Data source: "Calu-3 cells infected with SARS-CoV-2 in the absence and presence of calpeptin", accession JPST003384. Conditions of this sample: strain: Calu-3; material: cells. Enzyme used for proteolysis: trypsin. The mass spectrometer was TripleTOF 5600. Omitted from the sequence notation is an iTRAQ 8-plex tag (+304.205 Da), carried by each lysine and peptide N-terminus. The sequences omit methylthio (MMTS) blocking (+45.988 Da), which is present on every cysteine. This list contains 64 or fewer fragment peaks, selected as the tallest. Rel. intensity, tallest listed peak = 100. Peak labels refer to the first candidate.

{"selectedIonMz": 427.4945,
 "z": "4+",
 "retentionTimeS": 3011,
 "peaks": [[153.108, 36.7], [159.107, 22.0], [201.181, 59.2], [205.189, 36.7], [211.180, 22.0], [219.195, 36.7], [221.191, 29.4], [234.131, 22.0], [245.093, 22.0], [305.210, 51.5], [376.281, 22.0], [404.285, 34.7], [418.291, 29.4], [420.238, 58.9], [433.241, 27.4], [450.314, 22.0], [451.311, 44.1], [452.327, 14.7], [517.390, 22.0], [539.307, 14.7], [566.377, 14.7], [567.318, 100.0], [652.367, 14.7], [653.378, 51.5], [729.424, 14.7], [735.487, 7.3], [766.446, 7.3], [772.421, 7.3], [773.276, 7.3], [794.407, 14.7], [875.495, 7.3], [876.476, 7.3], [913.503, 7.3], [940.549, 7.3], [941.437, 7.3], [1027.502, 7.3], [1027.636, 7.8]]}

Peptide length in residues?
Residue count: 9.

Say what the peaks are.
305.210: whole tag, 420.238: b(1)+, 451.311: y(1)+, 539.307: a(2)+, 567.318: b(2)+, 653.378: y(3)+, 766.446: y(4)+

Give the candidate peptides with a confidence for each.
DFINFISDK
Probability: 0.95